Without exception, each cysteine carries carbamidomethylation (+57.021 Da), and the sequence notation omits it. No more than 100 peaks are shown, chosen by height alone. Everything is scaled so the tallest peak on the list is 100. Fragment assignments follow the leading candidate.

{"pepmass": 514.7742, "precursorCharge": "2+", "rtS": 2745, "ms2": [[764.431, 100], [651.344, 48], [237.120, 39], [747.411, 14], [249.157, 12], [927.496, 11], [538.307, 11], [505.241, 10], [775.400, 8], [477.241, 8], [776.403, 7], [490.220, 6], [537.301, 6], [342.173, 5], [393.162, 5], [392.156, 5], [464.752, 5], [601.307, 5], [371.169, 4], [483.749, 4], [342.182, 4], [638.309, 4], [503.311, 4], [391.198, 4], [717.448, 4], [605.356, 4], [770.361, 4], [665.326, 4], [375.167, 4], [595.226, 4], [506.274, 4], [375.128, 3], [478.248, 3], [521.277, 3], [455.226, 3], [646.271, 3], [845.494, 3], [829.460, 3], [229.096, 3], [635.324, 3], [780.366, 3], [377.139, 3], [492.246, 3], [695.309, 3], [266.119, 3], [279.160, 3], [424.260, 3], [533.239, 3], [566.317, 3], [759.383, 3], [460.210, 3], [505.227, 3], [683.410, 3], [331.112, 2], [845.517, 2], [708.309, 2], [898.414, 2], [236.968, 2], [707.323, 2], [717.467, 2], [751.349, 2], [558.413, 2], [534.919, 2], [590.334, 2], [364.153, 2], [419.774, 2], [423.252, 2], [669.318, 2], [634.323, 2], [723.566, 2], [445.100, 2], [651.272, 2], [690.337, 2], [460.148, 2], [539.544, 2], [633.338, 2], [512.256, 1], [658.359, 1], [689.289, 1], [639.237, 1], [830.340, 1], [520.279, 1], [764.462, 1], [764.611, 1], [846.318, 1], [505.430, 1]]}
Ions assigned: 537.30 is y4 | 651.34 is y5 +N | 764.43 is y6 +L | 927.50 is y7 +Y | 492.25 is b4 | 520.28 is y4-NH3 | 634.32 is y5-NH3 | 747.41 is y6-NH3 | 751.35 is b6-H2O | 237.12 is a2 | 391.20 is internal YLN | 392.16 is internal NNY | 505.24 is internal YLNN
Assignment: TYLNNYLK - 0.99
Chemical formula: C48H73N11O14; Backbone bonds with an ion: 4 of 7; Observed mass: 1027.534 Da; Stretches of unproven order: N5-K8

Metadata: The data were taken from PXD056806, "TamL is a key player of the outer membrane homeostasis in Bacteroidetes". The sample comes from Flavobacterium johnsoniae. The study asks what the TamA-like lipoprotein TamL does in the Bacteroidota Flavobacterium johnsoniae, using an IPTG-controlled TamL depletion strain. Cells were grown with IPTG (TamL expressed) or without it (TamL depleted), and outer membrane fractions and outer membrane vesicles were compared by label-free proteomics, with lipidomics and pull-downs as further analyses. Experimental condition: medium: CYE medium. Protease: trypsin. The instrument in this experiment was timsTOF Pro.